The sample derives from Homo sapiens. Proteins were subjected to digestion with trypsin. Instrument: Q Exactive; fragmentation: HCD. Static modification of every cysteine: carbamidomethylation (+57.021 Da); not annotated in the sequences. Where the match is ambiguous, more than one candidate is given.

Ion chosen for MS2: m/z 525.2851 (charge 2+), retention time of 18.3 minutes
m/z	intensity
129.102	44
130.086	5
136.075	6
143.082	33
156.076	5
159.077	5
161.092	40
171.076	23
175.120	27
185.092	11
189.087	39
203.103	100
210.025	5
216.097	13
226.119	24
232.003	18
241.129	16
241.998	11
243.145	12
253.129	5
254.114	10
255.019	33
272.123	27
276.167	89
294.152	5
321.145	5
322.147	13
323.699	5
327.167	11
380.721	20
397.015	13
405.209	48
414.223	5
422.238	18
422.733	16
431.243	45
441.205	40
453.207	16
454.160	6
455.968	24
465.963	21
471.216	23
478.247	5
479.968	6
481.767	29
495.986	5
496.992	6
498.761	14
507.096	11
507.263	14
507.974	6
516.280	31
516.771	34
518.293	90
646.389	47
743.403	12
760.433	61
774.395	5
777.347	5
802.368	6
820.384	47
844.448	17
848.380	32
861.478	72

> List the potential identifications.
STTNKLETR
Assignment confidence: 99%

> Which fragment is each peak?
161.092 -> a2 | 171.076 -> b2-18 | 175.120 -> y1 | 185.092 -> internal TT-18 | 189.087 -> b2 | 203.103 -> internal TT | 216.097 -> internal TN | 243.145 -> internal NK | 272.123 -> b3-18 | 276.167 -> y2 | 323.699 -> y5(2+) | 380.721 -> y6(2+) | 405.209 -> y3 | 422.238 -> y7-18(2+) | 422.733 -> y7-17(2+) | 431.243 -> y7(2+) | 481.767 -> y8(2+) | 516.280 -> precursor-18(2+) | 516.771 -> precursor-17(2+) | 518.293 -> y4 | 646.389 -> y5 | 743.403 -> y6-17 | 760.433 -> y6 | 774.395 -> b7 | 844.448 -> y7-17 | 861.478 -> y7

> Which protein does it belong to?
Plakophilin-1 (PKP1, Q13835), residues 318 to 326.

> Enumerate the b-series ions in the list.
b2 and b7.

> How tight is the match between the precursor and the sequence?
The error is +4.2 ppm relative to the theoretical m/z of 525.2829.

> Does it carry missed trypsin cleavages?
The missed-cleavage count is 1, with no cut after K5.